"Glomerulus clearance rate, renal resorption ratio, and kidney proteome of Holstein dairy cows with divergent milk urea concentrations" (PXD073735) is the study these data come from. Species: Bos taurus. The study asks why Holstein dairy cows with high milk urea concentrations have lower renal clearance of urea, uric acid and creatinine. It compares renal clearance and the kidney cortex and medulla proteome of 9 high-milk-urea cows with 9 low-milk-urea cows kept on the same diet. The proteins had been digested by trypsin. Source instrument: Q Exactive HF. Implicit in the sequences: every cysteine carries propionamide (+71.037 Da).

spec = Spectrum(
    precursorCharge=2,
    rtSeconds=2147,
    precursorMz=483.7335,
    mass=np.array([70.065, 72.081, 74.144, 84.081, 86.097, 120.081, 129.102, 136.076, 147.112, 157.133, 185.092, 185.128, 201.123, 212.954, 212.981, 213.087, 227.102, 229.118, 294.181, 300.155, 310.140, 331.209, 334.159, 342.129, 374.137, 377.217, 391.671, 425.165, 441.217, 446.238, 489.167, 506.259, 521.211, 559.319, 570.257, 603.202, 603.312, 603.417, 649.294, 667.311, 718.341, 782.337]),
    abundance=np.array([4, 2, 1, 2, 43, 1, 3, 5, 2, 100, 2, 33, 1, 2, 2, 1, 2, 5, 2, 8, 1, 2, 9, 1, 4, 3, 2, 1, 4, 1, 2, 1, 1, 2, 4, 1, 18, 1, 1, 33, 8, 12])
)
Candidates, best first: {"AIDPEM[+15.9949]FK": "secure, 99%"}
PTMs: oxidation on M6; Formula: C43H67N9O14S; Matched intensity: 93%; Bonds covered: 6 of 7; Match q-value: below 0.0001; Observed mass: 965.452 Da
Annotation: 70.065 = immonium P | 84.081 = immonium K-NH3 | 86.097 = immonium L/I | 120.081 = immonium F | 129.102 = y_1-H2O | 147.112 = y_1 | 157.133 = a_2 | 185.092 = internal-DP-CO | 185.128 = b_2 | 201.123 = internal-ID-CO | 213.087 = internal-DP | 227.102 = internal-PE | 229.118 = internal-ID | 294.181 = y_2 | 300.155 = b_3 | 334.159 = y_5++ | 342.129 = internal-DPE | 374.137 = internal-PEM[+15.9949] | 377.217 = y_3-CH4SO | 391.671 = y_6++ | 441.217 = y_3 | 489.167 = internal-DPEM[+15.9949] | 506.259 = y_4-CH4SO | 570.257 = y_4 | 603.312 = y_5-CH4SO | 649.294 = y_5-H2O | 667.311 = y_5 | 718.341 = y_6-CH4SO | 782.337 = y_6